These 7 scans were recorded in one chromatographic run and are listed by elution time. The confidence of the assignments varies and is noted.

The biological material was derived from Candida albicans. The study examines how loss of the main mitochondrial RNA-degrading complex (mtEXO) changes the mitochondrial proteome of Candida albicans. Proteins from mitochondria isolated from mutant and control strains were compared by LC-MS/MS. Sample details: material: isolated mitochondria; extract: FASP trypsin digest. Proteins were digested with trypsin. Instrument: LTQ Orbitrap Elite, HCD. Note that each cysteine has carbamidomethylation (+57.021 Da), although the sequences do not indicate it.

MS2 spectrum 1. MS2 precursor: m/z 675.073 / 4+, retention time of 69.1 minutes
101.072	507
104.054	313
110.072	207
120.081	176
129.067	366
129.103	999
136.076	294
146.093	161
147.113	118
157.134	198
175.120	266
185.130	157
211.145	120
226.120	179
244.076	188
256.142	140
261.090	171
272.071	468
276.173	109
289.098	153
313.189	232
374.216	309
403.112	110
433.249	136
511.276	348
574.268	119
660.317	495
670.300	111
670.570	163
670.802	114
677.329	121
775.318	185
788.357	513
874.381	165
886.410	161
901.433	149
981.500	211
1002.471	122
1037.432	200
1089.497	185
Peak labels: 175.120: y1 | 374.216: y3 | 511.276: y4 | 256.142: y4(2+) | 289.098: b2 | 272.071: b2-NH3 | 403.112: b3-NH3 | 101.072: a1 | 670.570: precursor-NH3(4+) | 104.054: imm. M | 110.072: imm. H | 120.081: imm. F | 136.076: imm. Y
Putative peptide: QCMETFKPQQESLSTINYHAQR with an M+1 precursor
Estimated confidence: tentative

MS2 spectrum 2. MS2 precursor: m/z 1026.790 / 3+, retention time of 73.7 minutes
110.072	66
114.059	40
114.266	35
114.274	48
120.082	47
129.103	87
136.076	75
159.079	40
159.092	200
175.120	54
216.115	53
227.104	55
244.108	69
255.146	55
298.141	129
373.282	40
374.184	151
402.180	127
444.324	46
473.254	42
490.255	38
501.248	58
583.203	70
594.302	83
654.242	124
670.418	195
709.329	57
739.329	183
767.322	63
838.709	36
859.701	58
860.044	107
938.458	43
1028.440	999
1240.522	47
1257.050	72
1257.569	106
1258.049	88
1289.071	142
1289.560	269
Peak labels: 255.146: y2 | 739.329: y6 | 938.458: y8 | 1240.522: y23(2+) | 1289.071: y24(2+) | 159.079: b2 | 402.180: b4 | 501.248: b5 | 1257.050: y24-CH4SO(2+) | 374.184: a4 | 473.254: a5 | 110.072: imm. H | 136.076: imm. Y | 159.092: imm. W
Putative peptide: SAGWVPPSEEEM(ox)ATSTGYAGDAKPEEEHV with an M+1 precursor
Estimated confidence: good
Calculated mass: 3076.3244 Da
Bonds covered: 7 of 28
Order not shown by the fragments: S1-A2, G3-W4, P7-D21, A22-K23, P24-E27, H28-V29

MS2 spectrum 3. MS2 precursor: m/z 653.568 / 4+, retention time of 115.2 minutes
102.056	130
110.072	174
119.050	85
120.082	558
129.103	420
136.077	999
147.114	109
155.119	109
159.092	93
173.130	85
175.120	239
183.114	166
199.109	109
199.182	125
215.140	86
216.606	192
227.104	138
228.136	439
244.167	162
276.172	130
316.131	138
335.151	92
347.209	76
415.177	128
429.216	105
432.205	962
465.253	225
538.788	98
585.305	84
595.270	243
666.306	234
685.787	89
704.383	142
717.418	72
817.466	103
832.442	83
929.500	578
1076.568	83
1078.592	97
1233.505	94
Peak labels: 175.120: y1 | 335.151: y2 | 432.205: y3 | 216.606: y3(2+) | 595.270: y4 | 666.306: y5 | 1233.505: y10 | 685.787: y11(2+) | 276.172: b2 | 704.383: b5 | 817.466: b6 | 415.177: y3-NH3 | 199.109: internal PE-CO | 227.104: internal PE | 316.131: internal WE | 429.216: internal WEI | 102.056: imm. E | 110.072: imm. H | 120.082: imm. F | 136.077: imm. Y | 159.092: imm. W
Putative peptide: FKWEILPEPVHGMYSEAYPCR with an M+2 precursor
Estimated confidence: firm
Calculated mass: 2608.2243 Da
Bonds covered: 10 of 20
Order not shown by the fragments: F1-K2, W3-I5, P7-V10, G12-E16

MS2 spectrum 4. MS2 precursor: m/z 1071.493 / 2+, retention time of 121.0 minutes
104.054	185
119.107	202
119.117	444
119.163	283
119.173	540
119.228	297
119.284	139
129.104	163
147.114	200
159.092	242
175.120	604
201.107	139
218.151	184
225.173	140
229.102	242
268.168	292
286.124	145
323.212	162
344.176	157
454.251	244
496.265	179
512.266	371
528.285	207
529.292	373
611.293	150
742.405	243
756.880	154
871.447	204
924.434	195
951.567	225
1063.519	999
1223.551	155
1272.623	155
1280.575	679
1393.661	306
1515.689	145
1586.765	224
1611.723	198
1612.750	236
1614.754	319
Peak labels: 147.114: y1 | 218.151: y2 | 496.265: y4 | 611.293: y5 | 924.434: y8 | 1223.551: y12 | 1280.575: y13 | 1393.661: y14 | 1611.723: y16 | 268.168: b3 | 129.104: y1-H2O | 286.124: internal GPM | 104.054: imm. M
Putative peptide: LGPMMSMLGGGGQGQQDMFAK with an M+1 precursor
Estimated confidence: firm
Calculated mass: 2139.9574 Da
Bonds covered: 10 of 20
Order not shown by the fragments: L1-P3, S6-M7, G10-Q13, G14-Q16, M18-F19

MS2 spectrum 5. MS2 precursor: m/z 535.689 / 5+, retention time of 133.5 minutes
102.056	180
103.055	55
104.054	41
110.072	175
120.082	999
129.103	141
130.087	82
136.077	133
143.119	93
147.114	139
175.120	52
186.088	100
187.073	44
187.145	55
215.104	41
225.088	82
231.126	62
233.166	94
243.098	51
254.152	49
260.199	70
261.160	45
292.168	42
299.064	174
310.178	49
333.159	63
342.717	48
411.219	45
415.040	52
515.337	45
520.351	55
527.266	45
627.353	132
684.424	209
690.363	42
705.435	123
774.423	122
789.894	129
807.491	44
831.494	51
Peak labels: 147.114: y1 | 260.199: y2 | 187.145: y3(2+) | 520.351: y4 | 705.435: y6 | 292.168: b2 | 789.894: b13(2+) | 129.103: y1-H2O | 130.087: y1-NH3 | 411.219: b3-H2O | 186.088: internal GQ | 233.166: internal FL-CO | 261.160: internal FL | 333.159: internal GQF | 690.363: internal PIHVNE | 102.056: imm. E | 110.072: imm. H | 120.082: imm. F | 136.077: imm. Y
Putative peptide: YKHPDFTPIHVNEFEIGQFLLK with an M+2 precursor
Estimated confidence: good
Calculated mass: 2671.3799 Da
Bonds covered: 7 of 21
Order not shown by the fragments: Y1-K2, H3-E13, F14-I16, G17-Q18

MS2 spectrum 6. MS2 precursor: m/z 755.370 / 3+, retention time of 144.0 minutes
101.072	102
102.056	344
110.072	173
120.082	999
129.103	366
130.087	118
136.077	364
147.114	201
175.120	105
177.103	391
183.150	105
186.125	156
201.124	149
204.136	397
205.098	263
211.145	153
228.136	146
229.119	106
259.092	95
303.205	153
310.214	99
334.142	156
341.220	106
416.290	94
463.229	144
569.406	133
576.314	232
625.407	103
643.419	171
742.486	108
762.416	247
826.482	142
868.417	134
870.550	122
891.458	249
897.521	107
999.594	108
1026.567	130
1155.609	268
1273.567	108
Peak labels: 175.120: y1 | 463.229: y4 | 576.314: y5 | 762.416: y7 | 891.458: y8 | 868.417: b7 | 1273.567: b10 | 102.056: imm. E | 110.072: imm. H | 120.082: imm. F
Putative peptide: ICNHPFVFEEVESVLNSSR with an M+1 precursor
Estimated confidence: good
Calculated mass: 2262.0739 Da
Bonds covered: 7 of 18
Order not shown by the fragments: I1-V7, F8-E10, S13-V14, N16-S18

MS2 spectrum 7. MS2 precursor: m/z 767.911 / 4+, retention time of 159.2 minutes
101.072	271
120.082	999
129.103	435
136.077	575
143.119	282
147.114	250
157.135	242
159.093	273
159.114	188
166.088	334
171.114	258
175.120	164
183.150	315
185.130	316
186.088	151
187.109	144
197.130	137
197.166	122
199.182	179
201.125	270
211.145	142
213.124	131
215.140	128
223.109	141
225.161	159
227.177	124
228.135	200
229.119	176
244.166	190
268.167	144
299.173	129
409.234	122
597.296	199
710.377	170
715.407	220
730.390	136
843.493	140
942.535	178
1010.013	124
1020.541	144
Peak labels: no ion series assigned
Putative peptide: none found